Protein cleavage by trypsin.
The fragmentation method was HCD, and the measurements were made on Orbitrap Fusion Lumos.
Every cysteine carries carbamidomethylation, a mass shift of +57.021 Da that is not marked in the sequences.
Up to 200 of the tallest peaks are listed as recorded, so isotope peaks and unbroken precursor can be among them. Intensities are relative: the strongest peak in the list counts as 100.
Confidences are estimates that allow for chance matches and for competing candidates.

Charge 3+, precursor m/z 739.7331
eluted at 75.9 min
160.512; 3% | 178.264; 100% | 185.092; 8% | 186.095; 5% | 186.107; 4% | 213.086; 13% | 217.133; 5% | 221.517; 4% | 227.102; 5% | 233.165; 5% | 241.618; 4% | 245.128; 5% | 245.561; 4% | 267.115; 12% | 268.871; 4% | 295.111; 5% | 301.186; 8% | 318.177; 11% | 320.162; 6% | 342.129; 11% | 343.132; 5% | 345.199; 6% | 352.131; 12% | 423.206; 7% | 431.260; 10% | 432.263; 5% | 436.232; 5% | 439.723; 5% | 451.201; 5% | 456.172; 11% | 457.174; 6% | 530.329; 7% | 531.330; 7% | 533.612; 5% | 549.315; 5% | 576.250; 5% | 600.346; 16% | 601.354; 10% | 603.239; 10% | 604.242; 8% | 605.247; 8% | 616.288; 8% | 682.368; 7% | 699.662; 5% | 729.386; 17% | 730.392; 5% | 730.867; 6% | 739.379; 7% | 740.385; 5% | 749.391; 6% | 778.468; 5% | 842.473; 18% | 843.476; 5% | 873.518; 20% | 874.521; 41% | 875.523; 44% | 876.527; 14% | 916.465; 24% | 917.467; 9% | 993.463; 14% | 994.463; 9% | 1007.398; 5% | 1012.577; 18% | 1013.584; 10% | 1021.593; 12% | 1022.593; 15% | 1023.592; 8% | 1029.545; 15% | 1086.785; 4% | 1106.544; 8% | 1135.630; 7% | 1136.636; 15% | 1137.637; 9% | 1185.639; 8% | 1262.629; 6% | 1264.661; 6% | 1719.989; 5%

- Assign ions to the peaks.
  - 600.346: y5
- 729.386: y6 +E
- 842.473: y7 +L
- 1012.577: y9 +GL
- 436.232: b5
- 549.315: b6 +L
- 749.391: b8 +AE
- 439.723: b9 2+ +E
- 993.463: b10 +D
- 1106.544: b11 +L
- 1262.629: b13 +VG
- 601.354: y5 isotope
- 730.392: y6 isotope
- 843.476: y7 isotope
- 994.463: b10 isotope
- 1013.584: y9 isotope

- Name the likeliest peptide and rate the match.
  HAAGVLAEEDLVGLLEPINTR
Confidence in the match: 99%
Next best: -
Likely also present: DPENFPFVVLGNK (2+, m/z 738.38): b2 213.086, y3 318.177, b3 342.129, y4 431.260, b4 456.172, y5 530.329, b5 603.239, y8 873.518